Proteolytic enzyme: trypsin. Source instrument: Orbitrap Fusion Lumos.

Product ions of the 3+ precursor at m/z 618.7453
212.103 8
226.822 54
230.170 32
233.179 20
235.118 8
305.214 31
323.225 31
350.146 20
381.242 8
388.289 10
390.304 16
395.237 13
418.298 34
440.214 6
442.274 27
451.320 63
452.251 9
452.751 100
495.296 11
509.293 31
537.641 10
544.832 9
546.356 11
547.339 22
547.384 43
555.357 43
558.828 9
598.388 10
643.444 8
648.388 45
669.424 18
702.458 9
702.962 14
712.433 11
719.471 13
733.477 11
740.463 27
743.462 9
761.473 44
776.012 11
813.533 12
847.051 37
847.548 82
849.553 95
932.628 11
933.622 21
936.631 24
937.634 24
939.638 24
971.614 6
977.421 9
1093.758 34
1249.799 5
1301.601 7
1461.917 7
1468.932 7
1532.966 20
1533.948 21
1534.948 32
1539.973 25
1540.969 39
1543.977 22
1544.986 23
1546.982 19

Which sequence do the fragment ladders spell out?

The uncharged mass of the precursor at m/z 618.7453 (3+) is 1853.214 Da.

From the N-terminus, the b series, with one proton (1.007) as its origin:
b1 418.298: +417.291 = L/I with the terminal +304.21
b2 547.339: +129.041 = E
b3 648.388: +101.049 = T
b4 761.473: +113.085 = L/I
b6 971.614: +210.141 = perhaps L/I + P (order unknown)
Taking water and the last b ion from MH+ leaves 864.60 = maybe K(+304.21) + K(+304.21)

Reading, N- to C-terminus: (+304.21)-LETL[210.141 Da][864.60 Da] (unresolved stretches are given as masses). Read L as L or I.

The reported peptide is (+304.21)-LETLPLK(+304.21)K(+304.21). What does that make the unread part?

Gap 210.141 -> PL (210.137)
Gap 864.60 -> K(+304.21)K(+304.21) (864.604)
Calculated mass 1853.217 Da; observed 1853.214 Da.

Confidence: confident, 99%
Annotated peaks: 451.32 [y1] | 1093.76 [y4] | 547.38 [y4++] | 418.30 [b1] | 547.34 [b2] | 648.39 [b3] | 761.47 [b4] | 971.61 [b6] | 702.46 [b7++] | 743.46 [b4-H2O] | 390.30 [a1] | 733.48 [a4] | 643.44 [internal PLK(+304.21)] | 305.21 [whole tag] | 702.96 [b7++ 13C]